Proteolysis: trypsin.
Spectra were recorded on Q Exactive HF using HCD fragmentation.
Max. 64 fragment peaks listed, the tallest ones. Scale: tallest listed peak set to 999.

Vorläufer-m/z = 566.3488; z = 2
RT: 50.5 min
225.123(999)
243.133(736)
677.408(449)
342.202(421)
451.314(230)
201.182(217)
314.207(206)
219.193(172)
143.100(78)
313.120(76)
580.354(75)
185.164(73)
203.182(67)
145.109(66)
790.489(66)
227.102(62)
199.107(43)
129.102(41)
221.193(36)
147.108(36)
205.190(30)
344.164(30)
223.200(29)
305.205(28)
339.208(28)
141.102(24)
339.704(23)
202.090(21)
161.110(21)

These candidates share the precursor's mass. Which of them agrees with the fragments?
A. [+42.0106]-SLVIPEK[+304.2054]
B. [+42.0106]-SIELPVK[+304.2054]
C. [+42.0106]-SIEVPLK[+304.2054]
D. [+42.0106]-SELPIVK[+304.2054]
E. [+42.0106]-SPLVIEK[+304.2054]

Which one? A, [+42.0106]-SLVIPEK[+304.2054].

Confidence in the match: 90%
Could also be: [+42.0106]-SIVLPEK[+304.2054], 5%
Labelled peaks, taking the likeliest candidate:
int. PE-CO 199.107
b2-H2O 225.123
int. PE 227.102
b2 243.133
a3 314.207
b3 342.202
y1 451.314
y2 580.354
y3 677.408
y4 790.489